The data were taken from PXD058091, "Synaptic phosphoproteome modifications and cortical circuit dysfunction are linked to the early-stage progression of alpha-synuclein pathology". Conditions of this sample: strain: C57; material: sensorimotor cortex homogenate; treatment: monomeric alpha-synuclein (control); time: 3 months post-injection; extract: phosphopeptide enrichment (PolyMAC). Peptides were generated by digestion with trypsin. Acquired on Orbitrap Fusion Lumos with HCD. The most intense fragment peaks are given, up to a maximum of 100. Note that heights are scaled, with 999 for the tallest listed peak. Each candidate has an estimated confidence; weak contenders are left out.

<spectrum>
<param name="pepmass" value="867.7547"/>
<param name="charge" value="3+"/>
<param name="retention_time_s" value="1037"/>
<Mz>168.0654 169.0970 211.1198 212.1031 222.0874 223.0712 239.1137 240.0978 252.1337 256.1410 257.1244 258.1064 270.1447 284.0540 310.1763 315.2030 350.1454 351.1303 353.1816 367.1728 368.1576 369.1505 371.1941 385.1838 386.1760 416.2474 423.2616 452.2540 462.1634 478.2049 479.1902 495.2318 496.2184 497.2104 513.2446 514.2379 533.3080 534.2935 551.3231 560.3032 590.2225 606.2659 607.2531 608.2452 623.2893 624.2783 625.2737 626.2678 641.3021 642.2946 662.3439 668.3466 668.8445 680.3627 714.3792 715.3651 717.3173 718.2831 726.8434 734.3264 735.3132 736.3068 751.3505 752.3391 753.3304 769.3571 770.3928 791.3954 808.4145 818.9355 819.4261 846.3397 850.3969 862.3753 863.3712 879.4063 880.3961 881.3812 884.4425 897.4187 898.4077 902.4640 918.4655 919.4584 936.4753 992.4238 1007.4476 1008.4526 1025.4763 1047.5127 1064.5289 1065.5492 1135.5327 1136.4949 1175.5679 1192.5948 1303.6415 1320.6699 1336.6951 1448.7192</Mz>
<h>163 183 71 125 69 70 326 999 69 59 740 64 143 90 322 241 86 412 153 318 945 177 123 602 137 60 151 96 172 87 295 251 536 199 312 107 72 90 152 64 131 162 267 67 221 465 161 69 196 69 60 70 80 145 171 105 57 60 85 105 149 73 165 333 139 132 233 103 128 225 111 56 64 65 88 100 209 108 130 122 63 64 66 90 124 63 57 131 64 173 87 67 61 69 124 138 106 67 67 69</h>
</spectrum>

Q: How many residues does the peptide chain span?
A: Peptide length = 20 residues.

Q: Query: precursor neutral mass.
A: 2600.242 Da, found by subtracting 1.00728 from the m/z and multiplying the difference by 3.

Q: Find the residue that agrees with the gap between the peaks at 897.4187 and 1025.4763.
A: The separation is 128.0576, consistent with glutamine (Q) at residue mass 128.0586.

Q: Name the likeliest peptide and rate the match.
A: QQQQQQQQQQQQQQQEQLYK (0.99)

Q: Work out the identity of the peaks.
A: 310.18 [y2 +YK]; 423.26 [y3 +L]; 551.32 [y4 +Q]; 680.36 [y5 +E]; 808.41 [y6 +Q]; 936.48 [y7 +Q]; 1064.53 [y8 +Q]; 1192.59 [y9 +Q]; 1320.67 [y10 +Q]; 1448.72 [y11 +Q]; 257.12 [b2 +QQ]; 385.18 [b3 +Q]; 513.24 [b4 +Q]; 641.30 [b5 +Q]; 769.36 [b6 +Q]; 897.42 [b7 +Q]; 1025.48 [b8 +Q]; 533.31 [y4-18]; 534.29 [y4-17]; 662.34 [y5-18]; 791.40 [y6-17]; 918.47 [y7-18]; 919.46 [y7-17]; 1047.51 [y8-17]; 1175.57 [y9-17]; 1303.64 [y10-17]; 239.11 [b2-18]; 240.10 [b2-17]; 367.17 [b3-18]; 368.16 [b3-17]; 495.23 [b4-18]; 496.22 [b4-17]; 623.29 [b5-18]; 624.28 [b5-17]; 751.35 [b6-18]; 752.34 [b6-17]; 879.41 [b7-18]; 880.40 [b7-17]; 1008.45 [b8-17]; 1135.53 [b9-18]; 1136.49 [b9-17]; 258.11 [int(QE)]; 353.18 [int(EQL-18)]; 371.19 [int(EQL)]

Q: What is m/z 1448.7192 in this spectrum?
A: m/z 1448.7192, ion y11, the last 11 residues (QQQQQQEQLYK), charge 1+.